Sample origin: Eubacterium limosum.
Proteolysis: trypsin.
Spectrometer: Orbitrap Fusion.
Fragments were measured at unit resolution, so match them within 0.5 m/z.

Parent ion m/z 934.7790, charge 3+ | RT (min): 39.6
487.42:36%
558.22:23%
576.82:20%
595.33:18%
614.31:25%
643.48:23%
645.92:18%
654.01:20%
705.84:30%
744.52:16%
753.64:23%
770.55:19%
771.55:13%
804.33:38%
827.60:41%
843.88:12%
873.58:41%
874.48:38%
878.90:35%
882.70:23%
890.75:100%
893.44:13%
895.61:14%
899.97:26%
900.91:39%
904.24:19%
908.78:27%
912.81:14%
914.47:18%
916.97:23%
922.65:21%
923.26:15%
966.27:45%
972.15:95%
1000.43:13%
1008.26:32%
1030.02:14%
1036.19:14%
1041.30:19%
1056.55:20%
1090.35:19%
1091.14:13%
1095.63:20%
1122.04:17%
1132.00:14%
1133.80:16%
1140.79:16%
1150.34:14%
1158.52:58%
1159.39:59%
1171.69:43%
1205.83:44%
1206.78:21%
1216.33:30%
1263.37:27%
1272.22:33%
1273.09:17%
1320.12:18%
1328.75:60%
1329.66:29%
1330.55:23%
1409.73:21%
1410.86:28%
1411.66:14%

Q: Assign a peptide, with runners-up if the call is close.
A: TKGPDDGVTFDEFIEM[+15.9949]METGVNIIK, 0.90; or TKGPDDGVTFDEFIEMM[+15.9949]ETGVNIIK, 0.10
Too few site-determining ions to place the modification firmly.

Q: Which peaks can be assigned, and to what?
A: 487.42 is y4, 614.31 is b6, 643.48 is y6, 744.52 is y7, 770.55 is b8, 873.58 is y8, 899.97 is b16^2+, 1030.02 is b18^2+, 1158.52 is b21^2+, 1272.22 is b23^2+, 1328.75 is b24^2+, 1409.73 is b13

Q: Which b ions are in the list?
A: b6, b8, b13, b16, b18, b21, b23 and b24.

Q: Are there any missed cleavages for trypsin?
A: 1 missed: after K2.